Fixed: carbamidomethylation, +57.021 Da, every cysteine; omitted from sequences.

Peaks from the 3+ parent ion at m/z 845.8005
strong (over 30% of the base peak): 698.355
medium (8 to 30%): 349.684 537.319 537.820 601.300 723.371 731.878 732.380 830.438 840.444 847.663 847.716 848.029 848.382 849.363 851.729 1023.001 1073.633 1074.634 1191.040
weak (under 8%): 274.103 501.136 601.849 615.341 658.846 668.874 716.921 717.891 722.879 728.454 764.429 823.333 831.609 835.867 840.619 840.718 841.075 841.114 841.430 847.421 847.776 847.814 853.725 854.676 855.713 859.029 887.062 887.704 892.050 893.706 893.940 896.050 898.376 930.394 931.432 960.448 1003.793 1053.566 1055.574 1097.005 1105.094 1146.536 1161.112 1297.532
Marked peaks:
m/z 764.429: y7
m/z 1073.633: y10
m/z 537.319: y10++
m/z 1053.566: y19++
m/z 615.341: b6
m/z 731.878: b13++
m/z 658.846: b12-H2O++
m/z 722.879: b13-H2O++
m/z 723.371: b13-NH3++
m/z 537.820: y10++ M+1
m/z 732.380: b13++ M+1
m/z 1074.634: y10 M+1
Putative peptide: SKLTGQIFDDTKQPVIGANVYIK (0.60)

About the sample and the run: The sample was taken from Flavobacterium sp. F52. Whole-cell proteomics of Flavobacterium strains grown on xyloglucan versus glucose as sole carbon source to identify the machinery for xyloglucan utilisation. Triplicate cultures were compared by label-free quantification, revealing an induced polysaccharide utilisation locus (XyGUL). The enzyme used for digestion was trypsin. Run on Orbitrap Fusion.